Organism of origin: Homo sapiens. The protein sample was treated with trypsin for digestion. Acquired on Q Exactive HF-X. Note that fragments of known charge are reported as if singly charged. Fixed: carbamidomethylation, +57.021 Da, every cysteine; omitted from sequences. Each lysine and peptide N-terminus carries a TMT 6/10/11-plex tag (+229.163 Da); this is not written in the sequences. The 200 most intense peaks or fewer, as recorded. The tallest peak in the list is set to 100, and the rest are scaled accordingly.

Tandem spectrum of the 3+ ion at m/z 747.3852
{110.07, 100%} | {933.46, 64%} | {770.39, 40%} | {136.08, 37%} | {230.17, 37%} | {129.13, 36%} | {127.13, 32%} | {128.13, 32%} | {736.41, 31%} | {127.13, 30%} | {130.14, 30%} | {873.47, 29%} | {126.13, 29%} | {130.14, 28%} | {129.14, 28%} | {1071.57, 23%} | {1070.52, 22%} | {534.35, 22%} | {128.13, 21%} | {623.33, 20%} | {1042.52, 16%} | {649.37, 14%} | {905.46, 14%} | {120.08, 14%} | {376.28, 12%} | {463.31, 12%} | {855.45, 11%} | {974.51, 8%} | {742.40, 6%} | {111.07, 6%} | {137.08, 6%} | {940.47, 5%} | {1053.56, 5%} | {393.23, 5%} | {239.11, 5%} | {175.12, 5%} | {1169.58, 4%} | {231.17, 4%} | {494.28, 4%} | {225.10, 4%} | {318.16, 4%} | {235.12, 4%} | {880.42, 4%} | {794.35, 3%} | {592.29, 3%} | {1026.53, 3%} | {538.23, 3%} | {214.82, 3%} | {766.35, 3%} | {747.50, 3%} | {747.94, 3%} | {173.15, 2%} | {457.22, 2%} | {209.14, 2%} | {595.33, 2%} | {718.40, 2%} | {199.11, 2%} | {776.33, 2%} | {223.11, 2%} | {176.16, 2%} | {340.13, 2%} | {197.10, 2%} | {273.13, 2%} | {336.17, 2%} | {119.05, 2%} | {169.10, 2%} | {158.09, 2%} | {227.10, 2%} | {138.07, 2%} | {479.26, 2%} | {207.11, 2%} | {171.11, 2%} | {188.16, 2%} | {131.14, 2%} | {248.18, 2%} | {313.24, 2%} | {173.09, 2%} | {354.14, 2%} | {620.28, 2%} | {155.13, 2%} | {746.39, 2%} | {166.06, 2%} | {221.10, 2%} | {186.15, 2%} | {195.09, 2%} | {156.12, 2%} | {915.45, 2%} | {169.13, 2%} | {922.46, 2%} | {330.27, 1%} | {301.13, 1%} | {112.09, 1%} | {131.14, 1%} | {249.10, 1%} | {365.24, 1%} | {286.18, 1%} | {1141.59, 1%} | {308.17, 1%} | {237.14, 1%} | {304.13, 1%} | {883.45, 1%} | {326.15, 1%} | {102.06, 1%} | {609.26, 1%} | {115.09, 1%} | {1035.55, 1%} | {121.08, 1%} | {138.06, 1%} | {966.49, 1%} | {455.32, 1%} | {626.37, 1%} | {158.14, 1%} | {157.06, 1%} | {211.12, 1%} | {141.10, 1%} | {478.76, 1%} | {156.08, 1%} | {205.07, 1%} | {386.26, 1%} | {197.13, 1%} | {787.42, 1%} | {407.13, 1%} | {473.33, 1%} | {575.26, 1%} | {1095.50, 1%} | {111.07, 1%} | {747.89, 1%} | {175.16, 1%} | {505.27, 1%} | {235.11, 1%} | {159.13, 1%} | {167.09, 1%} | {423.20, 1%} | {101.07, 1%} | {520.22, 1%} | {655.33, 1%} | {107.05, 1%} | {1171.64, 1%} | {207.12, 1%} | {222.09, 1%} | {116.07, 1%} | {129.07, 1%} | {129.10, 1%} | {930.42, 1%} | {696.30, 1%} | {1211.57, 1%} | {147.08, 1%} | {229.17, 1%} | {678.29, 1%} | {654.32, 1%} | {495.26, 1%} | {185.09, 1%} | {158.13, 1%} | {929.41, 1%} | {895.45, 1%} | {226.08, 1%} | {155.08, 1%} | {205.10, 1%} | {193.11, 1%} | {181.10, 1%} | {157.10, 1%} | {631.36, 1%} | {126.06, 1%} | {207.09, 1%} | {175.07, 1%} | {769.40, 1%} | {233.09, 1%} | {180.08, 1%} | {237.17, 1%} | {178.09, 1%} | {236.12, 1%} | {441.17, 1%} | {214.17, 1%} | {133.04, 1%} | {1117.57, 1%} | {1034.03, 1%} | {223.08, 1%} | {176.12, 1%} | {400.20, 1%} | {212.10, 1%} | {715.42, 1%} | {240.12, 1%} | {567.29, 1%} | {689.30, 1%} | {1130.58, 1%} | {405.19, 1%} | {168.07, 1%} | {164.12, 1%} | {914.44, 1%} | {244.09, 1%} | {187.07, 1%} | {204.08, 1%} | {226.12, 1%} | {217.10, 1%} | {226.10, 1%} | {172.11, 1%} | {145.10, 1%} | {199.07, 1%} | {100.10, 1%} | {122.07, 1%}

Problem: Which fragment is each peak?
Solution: [(376.28, "y_1"), (463.31, "y_2"), (534.35, "y_3"), (649.37, "y_4"), (736.41, "y_5"), (873.47, "y_6"), (974.51, "y_7"), (1071.57, "y_8"), (393.23, "b_1"), (494.28, "b_2"), (623.33, "b_3"), (770.39, "b_4"), (933.46, "b_5"), (1070.52, "b_6"), (1169.58, "b_7"), (631.36, "y_4-H2O"), (718.40, "y_5-H2O"), (855.45, "y_6-H2O"), (478.76, "y_7-H2O²⁺"), (1053.56, "y_8-H2O"), (915.45, "b_5-H2O"), (880.42, "b_13-H2O²⁺"), (365.24, "a_1"), (595.33, "a_3"), (742.40, "a_4"), (905.46, "a_5"), (1042.52, "a_6"), (1141.59, "a_7"), (169.13, "int. VP-CO"), (171.11, "int. PT-CO"), (181.10, "int. PT-H2O"), (187.07, "int. DA"), (197.10, "int. HS-CO"), (197.13, "int. VP"), (199.11, "int. PT"), (207.09, "int. HS-H2O"), (209.14, "int. HV-CO"), (211.12, "int. TH-CO"), (221.10, "int. TH-H2O"), (225.10, "int. HS"), (237.14, "int. HV"), (239.11, "int. TH"), (273.13, "int. YH-CO"), (301.13, "int. YH"), (318.16, "int. PTH-H2O"), (326.15, "int. THS"), (336.17, "int. PTH"), (340.13, "int. HSD"), (400.20, "int. YHV"), (423.20, "int. PTHS"), (441.17, "int. THSD"), (538.23, "int. PTHSD"), (609.26, "int. PTHSDA"), (102.06, "immonium E"), (110.07, "immonium H"), (120.08, "immonium F"), (136.08, "immonium Y"), (230.17, "intact tag"), (126.13, "tag reporter"), (127.13, "tag reporter"), (127.13, "tag reporter"), (128.13, "tag reporter"), (128.13, "tag reporter"), (129.13, "tag reporter"), (129.14, "tag reporter"), (130.14, "tag reporter"), (130.14, "tag reporter"), (131.14, "tag reporter"), (131.14, "tag reporter"), (111.07, "immonium H M+1"), (121.08, "immonium F M+1"), (137.08, "immonium Y M+1"), (226.10, "int. HS M+1"), (231.17, "intact tag M+1"), (240.12, "int. TH M+1")]

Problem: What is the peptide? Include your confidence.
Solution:
1) YTEFYHVPTHSDASK [almost certain, 99%]